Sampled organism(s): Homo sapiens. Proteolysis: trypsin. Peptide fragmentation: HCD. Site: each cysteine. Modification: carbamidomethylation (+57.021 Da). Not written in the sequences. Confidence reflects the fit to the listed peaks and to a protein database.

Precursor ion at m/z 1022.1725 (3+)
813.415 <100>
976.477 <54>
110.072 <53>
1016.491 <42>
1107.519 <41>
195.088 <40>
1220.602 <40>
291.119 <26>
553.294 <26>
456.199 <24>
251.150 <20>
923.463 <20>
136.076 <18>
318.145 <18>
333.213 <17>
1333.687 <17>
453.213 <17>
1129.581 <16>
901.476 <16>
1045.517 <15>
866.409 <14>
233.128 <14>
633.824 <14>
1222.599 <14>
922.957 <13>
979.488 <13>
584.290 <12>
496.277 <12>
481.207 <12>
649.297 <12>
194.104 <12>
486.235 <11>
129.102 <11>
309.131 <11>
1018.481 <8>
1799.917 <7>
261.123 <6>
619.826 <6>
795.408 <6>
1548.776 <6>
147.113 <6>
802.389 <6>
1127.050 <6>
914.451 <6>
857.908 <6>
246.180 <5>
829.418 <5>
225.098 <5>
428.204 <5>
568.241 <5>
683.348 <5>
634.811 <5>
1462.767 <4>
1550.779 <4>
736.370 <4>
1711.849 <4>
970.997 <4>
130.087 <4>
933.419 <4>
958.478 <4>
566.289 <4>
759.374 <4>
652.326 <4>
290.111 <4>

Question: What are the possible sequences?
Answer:
1. HGNFKGFIDLHSYSQLLMYPYGYSVK, 0.99

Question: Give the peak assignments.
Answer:
110.07	imm. H
129.10	y1-H2O
130.09	y1-NH3
136.08	imm. Y
147.11	y1
195.09	b2
225.10	HS internal
233.13	YP-CO internal
246.18	y2
251.15	LH internal
261.12	YP internal
291.12	b3-H2O
309.13	b3
318.15	PYG internal
333.21	y3
428.20	a4
453.21	DLHS internal
456.20	b4
481.21	YPYG internal
496.28	y4
553.29	y5
566.29	b5-H2O
568.24	PYGYS internal
584.29	b5
633.82	b11^2
795.41	y7-H2O
802.39	b14^2
813.42	y7
857.91	b15-NH3^2
866.41	b15^2
901.48	b8
914.45	b16-NH3^2
922.96	b16^2
923.46	b16^2 iso1
976.48	y8
1016.49	b9
1107.52	y9
1129.58	b10
1220.60	y10
1333.69	y11
1548.78	y13
1711.85	y14

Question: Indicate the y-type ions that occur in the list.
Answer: y1, y2, y3, y4, y5, y7, y8, y9, y10, y11, y13 and y14.

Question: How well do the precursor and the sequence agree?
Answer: With a calculated m/z of 1022.1724, the error comes to +0.1 ppm.

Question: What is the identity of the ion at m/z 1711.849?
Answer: The peak at m/z 1711.849 is y14: the last 14 residues (YSQLLMYPYGYSVK), charge 1+.

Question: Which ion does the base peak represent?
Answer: The annotation at m/z 813.415 is y7, which stands for the last 7 residues (PYGYSVK), charge 1+.